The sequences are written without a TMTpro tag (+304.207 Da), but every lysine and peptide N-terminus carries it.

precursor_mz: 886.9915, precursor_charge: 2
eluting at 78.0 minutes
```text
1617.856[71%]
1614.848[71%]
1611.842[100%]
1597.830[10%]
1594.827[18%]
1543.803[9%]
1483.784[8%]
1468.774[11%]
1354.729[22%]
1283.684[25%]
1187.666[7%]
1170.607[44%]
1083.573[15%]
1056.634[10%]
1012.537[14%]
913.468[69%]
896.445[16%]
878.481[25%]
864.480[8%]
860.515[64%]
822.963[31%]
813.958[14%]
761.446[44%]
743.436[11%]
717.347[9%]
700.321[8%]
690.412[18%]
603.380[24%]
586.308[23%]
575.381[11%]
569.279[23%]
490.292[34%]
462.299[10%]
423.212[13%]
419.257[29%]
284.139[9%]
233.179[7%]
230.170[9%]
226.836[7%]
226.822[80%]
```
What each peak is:
| m/z | ion |
|---|---|
| 284.139 | int(PW) |
| 419.257 | b1 |
| 462.299 | a2 |
| 490.292 | b2 |
| 569.279 | y4-NH3 |
| 575.381 | a3 |
| 586.308 | y4 |
| 603.380 | b3 |
| 690.412 | b4 |
| 700.321 | y5-NH3 |
| 717.347 | y5 |
| 743.436 | b5-H2O |
| 761.446 | b5 |
| 813.958 | b12++ |
| 860.515 | b6 |
| 878.481 | prec-NH3++ |
| 896.445 | y7-NH3 |
| 913.468 | y7 |
| 1012.537 | y8 |
| 1056.634 | b8 |
| 1083.573 | y9 |
| 1170.607 | y10 |
| 1187.666 | b9 |
| 1283.684 | y11 |
| 1354.729 | y12 |
Best candidate: NAISAVPVMPWRQ, 99%
Mods: only the fixed ones | Molecular formula: C74[13C]7H130N20[15N]2O20S | Theoretical neutral mass: 1771.9728 Da | Share of listed intensity explained: 56% | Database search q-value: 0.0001 | Residues whose order the peaks leave open: P7-V8, P10-R12

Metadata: Enzyme used for proteolysis: trypsin. Instrument: Orbitrap Fusion Lumos.